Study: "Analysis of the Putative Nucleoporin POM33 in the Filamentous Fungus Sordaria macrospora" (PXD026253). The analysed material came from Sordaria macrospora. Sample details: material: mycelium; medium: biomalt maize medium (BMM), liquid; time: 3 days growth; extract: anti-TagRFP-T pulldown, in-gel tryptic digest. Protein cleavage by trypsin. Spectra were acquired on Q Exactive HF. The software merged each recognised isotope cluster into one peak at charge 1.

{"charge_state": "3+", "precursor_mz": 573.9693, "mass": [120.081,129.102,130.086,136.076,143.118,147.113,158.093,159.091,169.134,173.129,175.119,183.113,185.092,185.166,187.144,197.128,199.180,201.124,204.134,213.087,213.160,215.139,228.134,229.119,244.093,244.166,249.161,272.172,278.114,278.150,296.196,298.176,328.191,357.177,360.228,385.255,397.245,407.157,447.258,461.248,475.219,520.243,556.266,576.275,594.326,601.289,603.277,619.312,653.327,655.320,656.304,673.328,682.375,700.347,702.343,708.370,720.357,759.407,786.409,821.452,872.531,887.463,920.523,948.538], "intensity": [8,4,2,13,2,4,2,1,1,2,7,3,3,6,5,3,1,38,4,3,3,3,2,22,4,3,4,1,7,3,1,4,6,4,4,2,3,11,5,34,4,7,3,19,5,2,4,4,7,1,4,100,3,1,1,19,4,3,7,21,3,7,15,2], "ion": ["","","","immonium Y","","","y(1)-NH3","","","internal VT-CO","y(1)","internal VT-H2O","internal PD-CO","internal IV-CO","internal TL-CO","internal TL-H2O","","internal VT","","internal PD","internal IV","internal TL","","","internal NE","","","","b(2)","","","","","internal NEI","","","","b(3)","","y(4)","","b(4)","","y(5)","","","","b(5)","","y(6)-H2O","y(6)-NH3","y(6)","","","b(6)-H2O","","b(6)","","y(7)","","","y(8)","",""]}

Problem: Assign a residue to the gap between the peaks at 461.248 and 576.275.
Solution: The spacing comes out at 115.027. That corresponds to aspartate (D), residue mass 115.027.

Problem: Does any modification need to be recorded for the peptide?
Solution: No reportable modification.

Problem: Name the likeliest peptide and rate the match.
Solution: YNEIVTLTLPDGTQR
ID confidence: 0.99

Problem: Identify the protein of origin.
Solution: Vacuolar proton pump subunit B (SMACR_06242, A0A8S8ZRD6), residues 39 to 53.

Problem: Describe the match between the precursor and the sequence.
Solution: Error in ppm: +1.3 (calculated m/z 573.9686).

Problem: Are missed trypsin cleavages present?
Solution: Missed cleavages: none.